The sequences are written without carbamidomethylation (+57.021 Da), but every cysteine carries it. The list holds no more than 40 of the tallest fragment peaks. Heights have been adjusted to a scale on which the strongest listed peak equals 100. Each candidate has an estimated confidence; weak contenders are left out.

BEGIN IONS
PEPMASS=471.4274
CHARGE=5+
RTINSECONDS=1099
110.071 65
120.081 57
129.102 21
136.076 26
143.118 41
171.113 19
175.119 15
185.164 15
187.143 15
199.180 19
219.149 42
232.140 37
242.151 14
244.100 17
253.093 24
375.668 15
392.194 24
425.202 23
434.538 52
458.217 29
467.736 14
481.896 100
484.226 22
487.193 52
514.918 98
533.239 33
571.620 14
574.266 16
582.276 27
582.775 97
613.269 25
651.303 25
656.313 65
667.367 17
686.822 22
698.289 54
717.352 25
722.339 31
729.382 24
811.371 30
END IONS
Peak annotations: 175.119 is y_1 | 232.140 is y_2 | 484.226 is y_4 | 613.269 is y_5 | 375.668 is y_6 2+ | 425.202 is y_7 2+ | 533.239 is y_9 2+ | 582.775 is y_10 2+ | 651.303 is y_11 2+ | 434.538 is y_11 3+ | 686.822 is y_12 2+ | 458.217 is y_12 3+ | 722.339 is y_13 2+ | 481.896 is y_13 3+ | 514.918 is y_14 3+ | 571.620 is y_16 3+ | 487.193 is b_4 | 244.100 is b_4 2+ | 698.289 is b_7 | 811.371 is b_8 | 143.118 is internal-GL-CO | 171.113 is internal-GL | 242.151 is internal-VAA | 253.093 is internal-HD | 110.071 is imm(H) | 120.081 is imm(F)
Best hit: SFHDPGGLVAAHVSEVHEHDGR
Chance of being right: 99%
Other candidates: n/a
Modifications: none; Calculated monoisotopic mass: 2352.0996 Da; Error: +0.5 ppm; Intensity explained: 74%; Bonds covered: 15 of 21; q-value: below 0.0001; Observed mass: 2352.101 Da

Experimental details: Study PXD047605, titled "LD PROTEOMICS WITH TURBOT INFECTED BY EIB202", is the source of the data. Organism of origin: Scophthalmus maximus. Recorded for this sample: material: liver lipid droplets; time: 48 hours post-injection; treatment: PBS injection (control). Peptides were generated by digestion with trypsin. Instrument used: Q Exactive HF. Fragmentation used: HCD.